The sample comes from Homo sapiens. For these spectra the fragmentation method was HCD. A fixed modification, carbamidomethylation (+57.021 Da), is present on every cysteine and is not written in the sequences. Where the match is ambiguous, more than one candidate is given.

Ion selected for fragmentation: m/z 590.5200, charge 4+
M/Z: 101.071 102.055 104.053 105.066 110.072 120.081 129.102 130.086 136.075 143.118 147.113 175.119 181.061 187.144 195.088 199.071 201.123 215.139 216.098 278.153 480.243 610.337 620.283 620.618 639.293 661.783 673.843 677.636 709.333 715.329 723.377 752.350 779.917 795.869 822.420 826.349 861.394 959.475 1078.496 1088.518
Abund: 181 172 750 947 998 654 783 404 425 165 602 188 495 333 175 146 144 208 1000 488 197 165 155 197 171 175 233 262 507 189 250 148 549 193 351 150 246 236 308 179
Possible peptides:
* SQIDGHMSGQMVEHLMNSVMK (confidence 99%)
Chemical formula: C96H159N29O32S4
Precursor error: -3.4 ppm
Share of listed intensity explained: 62%
Backbone bonds with an ion: 13 of 20
Observed mass: 2358.051 Da
Order not shown by the fragments: S1-Q2, G9-V12, M16-V19
Fragment ions: 101.071 immonium Q; 102.055 immonium E; 104.053 immonium M; 110.072 immonium H; 129.102 y1-H2O; 130.086 y1-NH3; 147.113 y1; 195.088 int(GH); 199.071 b2-NH3; 216.098 b2; 278.153 y2; 480.243 y8^2+; 620.283 y16^3+; 620.618 y16^3+ iso1; 639.293 y17^3+; 677.636 y18^3+; 709.333 y6; 715.329 y19^3+; 752.350 y13^2+; 795.869 y14^2+; 822.420 y7; 861.394 y15^2+; 959.475 y8; 1088.518 y9